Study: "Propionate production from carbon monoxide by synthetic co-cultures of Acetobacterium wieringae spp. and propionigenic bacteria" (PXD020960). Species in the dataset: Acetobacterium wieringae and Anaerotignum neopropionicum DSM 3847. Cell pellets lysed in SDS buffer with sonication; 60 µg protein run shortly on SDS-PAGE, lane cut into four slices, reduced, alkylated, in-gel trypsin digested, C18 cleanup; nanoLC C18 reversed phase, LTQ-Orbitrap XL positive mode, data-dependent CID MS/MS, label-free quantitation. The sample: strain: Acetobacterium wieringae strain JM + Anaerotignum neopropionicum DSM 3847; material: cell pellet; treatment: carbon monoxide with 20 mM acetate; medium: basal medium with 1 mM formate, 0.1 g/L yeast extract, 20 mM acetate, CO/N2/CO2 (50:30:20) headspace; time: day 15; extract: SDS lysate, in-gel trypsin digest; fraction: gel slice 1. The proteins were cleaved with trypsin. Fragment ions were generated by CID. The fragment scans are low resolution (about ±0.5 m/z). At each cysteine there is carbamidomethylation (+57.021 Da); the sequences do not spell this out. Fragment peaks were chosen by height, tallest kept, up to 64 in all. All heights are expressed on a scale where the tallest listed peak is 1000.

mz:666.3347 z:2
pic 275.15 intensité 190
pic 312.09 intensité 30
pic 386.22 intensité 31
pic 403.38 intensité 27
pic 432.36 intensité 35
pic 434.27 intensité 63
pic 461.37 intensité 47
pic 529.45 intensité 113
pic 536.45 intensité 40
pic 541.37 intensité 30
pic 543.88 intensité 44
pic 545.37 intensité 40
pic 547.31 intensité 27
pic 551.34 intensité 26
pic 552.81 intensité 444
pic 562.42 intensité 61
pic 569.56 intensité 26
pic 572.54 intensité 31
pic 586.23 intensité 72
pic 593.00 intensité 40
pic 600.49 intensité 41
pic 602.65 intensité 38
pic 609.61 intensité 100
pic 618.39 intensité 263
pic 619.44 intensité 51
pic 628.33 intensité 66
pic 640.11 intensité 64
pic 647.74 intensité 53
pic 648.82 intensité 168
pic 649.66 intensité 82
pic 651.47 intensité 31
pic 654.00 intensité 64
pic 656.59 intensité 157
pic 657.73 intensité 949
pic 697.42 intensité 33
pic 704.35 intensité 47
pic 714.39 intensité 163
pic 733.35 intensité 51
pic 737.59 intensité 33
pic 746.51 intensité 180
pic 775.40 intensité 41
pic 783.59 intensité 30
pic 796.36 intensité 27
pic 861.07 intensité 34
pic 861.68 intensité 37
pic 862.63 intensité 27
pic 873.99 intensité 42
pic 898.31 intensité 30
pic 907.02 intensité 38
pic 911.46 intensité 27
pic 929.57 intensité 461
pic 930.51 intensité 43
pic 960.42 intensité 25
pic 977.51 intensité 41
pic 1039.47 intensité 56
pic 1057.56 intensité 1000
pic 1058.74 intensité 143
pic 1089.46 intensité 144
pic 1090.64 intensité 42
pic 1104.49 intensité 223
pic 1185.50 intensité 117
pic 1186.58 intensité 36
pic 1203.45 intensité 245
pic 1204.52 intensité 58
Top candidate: KNCPVDAITGEK
Estimated confidence: 90%
Alternatives: none
Mods: only the fixed ones; Calculated monoisotopic mass: 1330.6551 Da; Precursor mass error: -0.2 ppm; Share of listed intensity explained: 41%; Cleavages seen: 8 of 11; Stretches of unproven order: P4-V5, T9-E11
Fragment annotation:
pic 275.15 intensité 190 = unknown
pic 312.09 intensité 30 = unknown
pic 386.22 intensité 31 = b3-NH3
pic 403.38 intensité 27 = unknown
pic 432.36 intensité 35 = unknown
pic 434.27 intensité 63 = y4
pic 461.37 intensité 47 = unknown
pic 529.45 intensité 113 = unknown
pic 536.45 intensité 40 = unknown
pic 541.37 intensité 30 = unknown
pic 543.88 intensité 44 = unknown
pic 545.37 intensité 40 = y10++
pic 547.31 intensité 27 = y5
pic 551.34 intensité 26 = unknown
pic 552.81 intensité 444 = unknown
pic 562.42 intensité 61 = unknown
pic 569.56 intensité 26 = unknown
pic 572.54 intensité 31 = unknown
pic 586.23 intensité 72 = unknown
pic 593.00 intensité 40 = unknown
pic 600.49 intensité 41 = unknown
pic 602.65 intensité 38 = unknown
pic 609.61 intensité 100 = unknown
pic 618.39 intensité 263 = y6
pic 619.44 intensité 51 = y6 iso1
pic 628.33 intensité 66 = unknown
pic 640.11 intensité 64 = unknown
pic 647.74 intensité 53 = unknown
pic 648.82 intensité 168 = unknown
pic 649.66 intensité 82 = unknown
pic 651.47 intensité 31 = unknown
pic 654.00 intensité 64 = unknown
pic 656.59 intensité 157 = unknown
pic 657.73 intensité 949 = prec-H2O++
pic 697.42 intensité 33 = b6-NH3
pic 704.35 intensité 47 = unknown
pic 714.39 intensité 163 = b6
pic 733.35 intensité 51 = y7
pic 737.59 intensité 33 = unknown
pic 746.51 intensité 180 = unknown
pic 775.40 intensité 41 = unknown
pic 783.59 intensité 30 = unknown
pic 796.36 intensité 27 = unknown
pic 861.07 intensité 34 = unknown
pic 861.68 intensité 37 = unknown
pic 862.63 intensité 27 = unknown
pic 873.99 intensité 42 = unknown
pic 898.31 intensité 30 = unknown
pic 907.02 intensité 38 = unknown
pic 911.46 intensité 27 = y9-H2O
pic 929.57 intensité 461 = y9
pic 930.51 intensité 43 = y9 iso1
pic 960.42 intensité 25 = unknown
pic 977.51 intensité 41 = unknown
pic 1039.47 intensité 56 = b10-NH3
pic 1057.56 intensité 1000 = unknown
pic 1058.74 intensité 143 = unknown
pic 1089.46 intensité 144 = y10
pic 1090.64 intensité 42 = y10 iso1
pic 1104.49 intensité 223 = unknown
pic 1185.50 intensité 117 = b11
pic 1186.58 intensité 36 = unknown
pic 1203.45 intensité 245 = y11
pic 1204.52 intensité 58 = y11 iso1